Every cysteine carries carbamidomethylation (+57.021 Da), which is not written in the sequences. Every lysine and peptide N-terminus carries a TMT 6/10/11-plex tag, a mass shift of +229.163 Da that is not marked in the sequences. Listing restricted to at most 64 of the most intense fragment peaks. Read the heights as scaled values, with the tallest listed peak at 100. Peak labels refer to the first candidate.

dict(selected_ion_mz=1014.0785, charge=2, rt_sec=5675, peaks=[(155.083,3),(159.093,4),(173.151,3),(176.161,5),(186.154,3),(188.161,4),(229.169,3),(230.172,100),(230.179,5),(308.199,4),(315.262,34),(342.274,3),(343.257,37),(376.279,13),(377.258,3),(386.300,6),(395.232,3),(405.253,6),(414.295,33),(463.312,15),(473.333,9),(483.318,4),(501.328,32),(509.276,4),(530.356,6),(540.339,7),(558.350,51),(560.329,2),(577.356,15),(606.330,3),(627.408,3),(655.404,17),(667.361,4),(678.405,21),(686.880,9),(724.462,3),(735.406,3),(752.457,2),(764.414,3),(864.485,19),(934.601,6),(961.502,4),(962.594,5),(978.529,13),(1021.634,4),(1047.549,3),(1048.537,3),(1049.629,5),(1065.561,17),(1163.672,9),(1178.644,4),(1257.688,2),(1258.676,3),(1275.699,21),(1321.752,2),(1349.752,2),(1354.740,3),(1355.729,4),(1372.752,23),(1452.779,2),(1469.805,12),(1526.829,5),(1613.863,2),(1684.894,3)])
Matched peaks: y1 +K = 376.279, y2 +S = 463.312, y3 +N = 577.356, y4 +T = 678.405, y5 +W = 864.485, y6 +N = 978.529, y7 +S = 1065.561, y8 +L = 1178.644, y9 +P = 1275.699, y10 +P = 1372.752, y10^2 = 686.880, y11 +P = 1469.805, y11^2 = 735.406, y12 +G = 1526.829, y13 +S = 1613.863, y14 +A = 1684.894, b1 +I = 343.257, b2 +A = 414.295, b3 +S = 501.328, b4 +G = 558.350, b5 +P = 655.404, b6 +P = 752.457, b8 +PL = 962.594, b9 +S = 1049.629, b10 +N = 1163.672, b11 +W = 1349.752, y3-NH3 = 560.329, y6-NH3 = 961.502, y7-H2O = 1047.549, y7-NH3 = 1048.537, y9-H2O = 1257.688, y9-NH3 = 1258.676, y10-H2O = 1354.740, y10-NH3 = 1355.729, y11-NH3 = 1452.779, b3-H2O = 483.318, b4-H2O = 540.339, a1 = 315.262, a2 = 386.300, a3 = 473.333, a4 = 530.356, a5 = 627.408, a6 = 724.462, a8 = 934.601, a9 = 1021.634, a11 = 1321.752, internal-GP = 155.083, internal-PPL = 308.199, internal-PPLS = 395.232, internal-PPPL = 405.253, internal-PPLSN = 509.276, internal-PPPLSN = 606.330, W immonium = 159.093, intact tag = 230.172
Interpretation: IASGPPPLSNWTNSK
Probability correct: 99%
Monoisotopic mass: 2026.1253 Da | Precursor error: +8.4 ppm | Share of listed intensity explained: 95% | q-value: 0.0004 | Measured neutral mass: 2026.142 Da | Residues the ladder does not order: none

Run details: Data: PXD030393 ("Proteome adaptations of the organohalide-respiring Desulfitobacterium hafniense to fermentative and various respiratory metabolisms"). The sample under study is from Desulfitobacterium hafniense DCB-2. Recorded for this sample: strain: DCB-2; material: cells; extract: OFF-Gel peptide fraction; fraction: 12. For digestion, trypsin was used. Acquired on Orbitrap Fusion Lumos with HCD.